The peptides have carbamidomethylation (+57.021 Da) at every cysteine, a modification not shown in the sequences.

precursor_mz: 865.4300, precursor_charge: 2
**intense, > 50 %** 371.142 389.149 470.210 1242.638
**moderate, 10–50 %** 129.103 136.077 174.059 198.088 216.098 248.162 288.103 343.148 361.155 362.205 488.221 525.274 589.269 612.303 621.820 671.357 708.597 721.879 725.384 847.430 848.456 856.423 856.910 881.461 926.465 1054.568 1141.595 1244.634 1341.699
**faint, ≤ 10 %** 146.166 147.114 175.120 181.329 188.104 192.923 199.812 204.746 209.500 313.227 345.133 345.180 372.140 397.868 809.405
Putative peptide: [Acetyl]-MNTVTSKSNLSYNTK
Estimated probability: 0.99
Not ruled out: none
Calculated mass: 1728.8352 Da
Error: +5.9 ppm
Explained intensity: 84%
Bond coverage: 13 of 14
Source protein: V-type proton ATPase subunit C 2 (ATP6V1C2, Q8NEY4)
Location: 22-36
Organism: Homo sapiens
Measured neutral mass: 1728.845 Da
Residues the ladder does not order: S8-N9
Labelled peaks: [(147.114, "y1 +K"), (248.162, "y2 +T"), (362.205, "y3 +N"), (525.274, "y4 +Y"), (612.303, "y5 +S"), (725.384, "y6 +L"), (926.465, "y8 +SN"), (1054.568, "y9 +K"), (1141.595, "y10 +S"), (1242.638, "y11 +T"), (621.820, "y11^2"), (1341.699, "y12 +V"), (671.357, "y12^2"), (721.879, "y13^2 +T"), (174.059, "b1 +[Acetyl]-M"), (288.103, "b2 +N"), (389.149, "b3 +T"), (488.221, "b4 +V"), (589.269, "b5 +T"), (129.103, "y1-18"), (345.180, "y3-17"), (371.142, "b3-18"), (470.210, "b4-18"), (361.155, "a3"), (856.423, "prec-18^2"), (856.910, "prec-17^2"), (188.104, "internal NT-28"), (198.088, "internal NT-18"), (216.098, "internal NT"), (136.077, "imm. Y")]

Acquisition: The sample is from Homo sapiens. Enzyme used for proteolysis: trypsin. Fragmentation | HCD.